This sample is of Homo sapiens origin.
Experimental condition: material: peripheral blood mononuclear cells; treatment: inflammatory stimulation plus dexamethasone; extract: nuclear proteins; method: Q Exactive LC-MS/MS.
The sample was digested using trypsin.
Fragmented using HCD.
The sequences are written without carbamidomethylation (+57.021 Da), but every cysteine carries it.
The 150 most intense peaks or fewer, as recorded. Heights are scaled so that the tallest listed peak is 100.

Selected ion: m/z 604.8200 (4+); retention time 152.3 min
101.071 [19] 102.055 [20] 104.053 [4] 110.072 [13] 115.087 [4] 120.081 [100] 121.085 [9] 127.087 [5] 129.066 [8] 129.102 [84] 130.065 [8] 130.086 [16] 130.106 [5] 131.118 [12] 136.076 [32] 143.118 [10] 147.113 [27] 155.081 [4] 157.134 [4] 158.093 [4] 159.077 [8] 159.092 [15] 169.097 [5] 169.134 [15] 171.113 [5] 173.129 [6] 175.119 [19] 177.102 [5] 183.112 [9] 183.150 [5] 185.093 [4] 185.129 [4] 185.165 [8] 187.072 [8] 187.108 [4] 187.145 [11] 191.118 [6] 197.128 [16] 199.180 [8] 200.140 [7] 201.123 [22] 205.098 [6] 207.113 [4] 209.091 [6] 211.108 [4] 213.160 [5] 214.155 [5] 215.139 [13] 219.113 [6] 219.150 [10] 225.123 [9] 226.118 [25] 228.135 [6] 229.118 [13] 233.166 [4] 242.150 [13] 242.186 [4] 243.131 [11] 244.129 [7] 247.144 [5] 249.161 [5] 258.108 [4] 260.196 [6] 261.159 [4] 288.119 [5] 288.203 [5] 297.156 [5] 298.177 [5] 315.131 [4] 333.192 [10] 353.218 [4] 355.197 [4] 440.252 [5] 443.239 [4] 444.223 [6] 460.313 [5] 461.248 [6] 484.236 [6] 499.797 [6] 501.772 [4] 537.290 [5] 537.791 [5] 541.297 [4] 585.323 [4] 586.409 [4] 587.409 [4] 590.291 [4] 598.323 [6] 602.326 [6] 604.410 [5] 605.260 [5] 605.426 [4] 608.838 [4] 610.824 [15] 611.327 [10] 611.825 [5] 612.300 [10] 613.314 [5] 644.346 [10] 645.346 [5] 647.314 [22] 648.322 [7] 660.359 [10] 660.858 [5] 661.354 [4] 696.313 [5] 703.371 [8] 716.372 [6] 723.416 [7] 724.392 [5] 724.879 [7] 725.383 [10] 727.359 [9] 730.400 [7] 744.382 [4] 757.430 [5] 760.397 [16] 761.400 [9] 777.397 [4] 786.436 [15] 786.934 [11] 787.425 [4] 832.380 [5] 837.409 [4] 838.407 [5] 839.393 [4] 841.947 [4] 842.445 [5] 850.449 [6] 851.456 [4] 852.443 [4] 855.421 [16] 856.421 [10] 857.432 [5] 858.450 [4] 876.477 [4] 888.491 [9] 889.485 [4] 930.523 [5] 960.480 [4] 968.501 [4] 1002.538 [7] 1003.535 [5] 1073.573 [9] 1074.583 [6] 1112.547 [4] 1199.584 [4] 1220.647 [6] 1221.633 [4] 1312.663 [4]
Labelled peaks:
* 147.113 = y1
* 333.192 = y2
* 461.248 = y3
* 590.291 = y4
* 647.314 = y5
* 760.397 = y6
* 888.491 = y7
* 1002.538 = y8
* 501.772 = y8(2+)
* 1073.573 = y9
* 537.290 = y9(2+)
* 1220.647 = y10
* 610.824 = y10(2+)
* 660.359 = y11(2+)
* 724.879 = y12(2+)
* 244.129 = b2
* 440.252 = b4
* 541.297 = b5
* 598.323 = b6
* 727.359 = b7
* 855.421 = b8
* 968.501 = b9
* 129.102 = y1-18
* 130.086 = y1-17
* 443.239 = y3-18
* 444.223 = y3-17
* 716.372 = y12-17(2+)
* 226.118 = b2-18
* 837.409 = b8-18
* 876.477 = b16-18(2+)
* 288.119 = internal-TGE
* 298.177 = internal-PVT
* 315.131 = internal-GEQ
* 355.197 = internal-PVTG
* 612.300 = internal-PVTGEQ
* 101.071 = imm Q
* 102.055 = imm E
* 120.081 = imm F
* 159.092 = imm W
* 121.085 = imm F 13C
* 130.106 = y1-18 13C
* 537.791 = y9(2+) 13C
* 611.327 = y10(2+) 13C
* 611.825 = y10(2+) 13C2
* 648.322 = y5 13C
* 660.858 = y11(2+) 13C
* 661.354 = y11(2+) 13C2
* 725.383 = y12(2+) 13C
* 761.400 = y6 13C
* 856.421 = b8 13C
* 857.432 = b8 13C2
* 1003.535 = y8 13C
* 1074.583 = y9 13C
Hits:
1. DKPVTGEQIEVFANKLGEQWK (prob. 99%)
Modified residues: none; Elemental formula: C109H170N28O34; Calculated mass: 2415.2434 Da; Intensity explained: 49%; Protein match: THO complex subunit 1 (THOC1, Q96FV9); Residues: 566-586; Protein's organism: Homo sapiens; Neutral mass: 2415.251 Da; Residues whose order the peaks leave open: D1-K2, P3-V4